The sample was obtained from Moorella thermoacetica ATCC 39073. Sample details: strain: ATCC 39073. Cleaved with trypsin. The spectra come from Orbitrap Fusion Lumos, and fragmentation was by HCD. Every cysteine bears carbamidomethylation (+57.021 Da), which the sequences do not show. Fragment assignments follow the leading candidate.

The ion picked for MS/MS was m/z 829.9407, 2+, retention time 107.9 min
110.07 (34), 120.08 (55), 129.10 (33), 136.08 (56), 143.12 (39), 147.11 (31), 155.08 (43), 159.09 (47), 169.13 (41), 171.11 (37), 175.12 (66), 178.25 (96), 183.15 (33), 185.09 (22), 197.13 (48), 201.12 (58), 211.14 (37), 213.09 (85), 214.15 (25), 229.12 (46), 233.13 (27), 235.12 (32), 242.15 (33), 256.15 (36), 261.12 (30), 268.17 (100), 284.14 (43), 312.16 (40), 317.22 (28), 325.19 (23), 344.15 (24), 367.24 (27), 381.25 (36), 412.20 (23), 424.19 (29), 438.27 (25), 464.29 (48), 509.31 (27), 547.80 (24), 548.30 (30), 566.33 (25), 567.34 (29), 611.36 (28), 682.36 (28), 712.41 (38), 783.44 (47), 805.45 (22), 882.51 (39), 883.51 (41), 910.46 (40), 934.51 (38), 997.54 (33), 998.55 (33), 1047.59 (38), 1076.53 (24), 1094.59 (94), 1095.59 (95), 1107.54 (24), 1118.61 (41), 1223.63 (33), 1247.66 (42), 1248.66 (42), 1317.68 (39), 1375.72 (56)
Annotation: 120.08 is imm F, 159.09 is imm W, 175.12 is y1, 256.15 is a2, 284.14 is b2, 412.20 is b3, 805.45 is y7, 934.51 is y8, 1047.59 is y9, 1118.61 is y10, 1247.66 is y11, 1248.66 is y11 isotope, 1375.72 is y12
Rank 1: PWQEALEEFLGALR
Reliability: 90%
Also possible: none close
PTMs: none
Chemical formula: C77H115N19O22
Observed mass: 1657.867 Da